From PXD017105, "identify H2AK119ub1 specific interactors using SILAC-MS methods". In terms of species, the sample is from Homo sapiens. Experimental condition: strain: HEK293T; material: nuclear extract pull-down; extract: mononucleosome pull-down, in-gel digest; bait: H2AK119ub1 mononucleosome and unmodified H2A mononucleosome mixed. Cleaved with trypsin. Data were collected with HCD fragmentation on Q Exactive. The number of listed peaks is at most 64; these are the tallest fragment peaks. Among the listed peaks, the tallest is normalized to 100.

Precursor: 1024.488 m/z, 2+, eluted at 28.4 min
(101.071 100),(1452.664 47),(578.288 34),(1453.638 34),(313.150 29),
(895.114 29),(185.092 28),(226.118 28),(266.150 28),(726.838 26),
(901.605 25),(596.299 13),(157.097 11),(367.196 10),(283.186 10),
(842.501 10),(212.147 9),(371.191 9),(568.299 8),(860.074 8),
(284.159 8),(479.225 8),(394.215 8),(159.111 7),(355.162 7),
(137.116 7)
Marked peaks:
y_2	212.147
y_3	283.186
y_13	1452.664
y_13^2	726.838
b_2	185.092
b_3	313.150
b_6	596.299
y_1-H2O	137.116
y_4-NH3	394.215
b_5-H2O	479.225
b_6-H2O	578.288
a_2	157.097
int(PQ)	226.118
int(PSV-H2O)	266.150
int(PSV)	284.159
int(PEQ)	355.162
int(LEQ)	371.191
imm. Q	101.071
Rank 1: SPQPSVPEQSDNELEQAGK[+8.0142] (fairly high, 90%)
PTMs: a heavy SILAC label on K19
Explained intensity: 76%
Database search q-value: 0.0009
Protein match: N-acetyltransferase ESCO1 (ESCO1, Q5FWF5)
Protein positions: 279-297
Neutral mass: 2046.961 Da